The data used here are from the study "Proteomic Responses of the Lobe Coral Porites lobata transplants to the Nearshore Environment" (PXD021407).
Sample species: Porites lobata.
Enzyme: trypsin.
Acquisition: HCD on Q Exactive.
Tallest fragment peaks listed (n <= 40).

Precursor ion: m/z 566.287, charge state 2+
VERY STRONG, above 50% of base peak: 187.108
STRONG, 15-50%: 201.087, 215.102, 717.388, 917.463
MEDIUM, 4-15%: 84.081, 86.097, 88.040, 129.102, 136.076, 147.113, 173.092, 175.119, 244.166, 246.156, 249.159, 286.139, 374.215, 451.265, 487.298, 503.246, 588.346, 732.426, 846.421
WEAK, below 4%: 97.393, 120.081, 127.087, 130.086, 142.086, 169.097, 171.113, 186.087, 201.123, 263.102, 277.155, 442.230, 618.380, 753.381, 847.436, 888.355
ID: DVAEETLQAR, probability 0.99
Calculated mass: 1130.5568 Da
Matched intensity: 67%
Backbone bonds with an ion: 8 of 9
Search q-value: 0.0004
Protein: long-chain-fatty-acid--CoA ligase (PLOB_00001068, A0ABN8N6G7)
Protein's organism: Porites lobata
Observed mass: 1130.559 Da
Residues whose order the peaks leave open: D1-V2
Assignments:
a2: 187.108
b2: 215.102
y6: 717.388
internal-AE: 201.087
y8: 917.463
imm L/I: 86.097
y5: 588.346
b3: 286.139
internal-AE-CO: 173.092
y1: 175.119
y4: 487.298
y2: 246.156
y3: 374.215
a1: 88.040
internal-VA: 171.113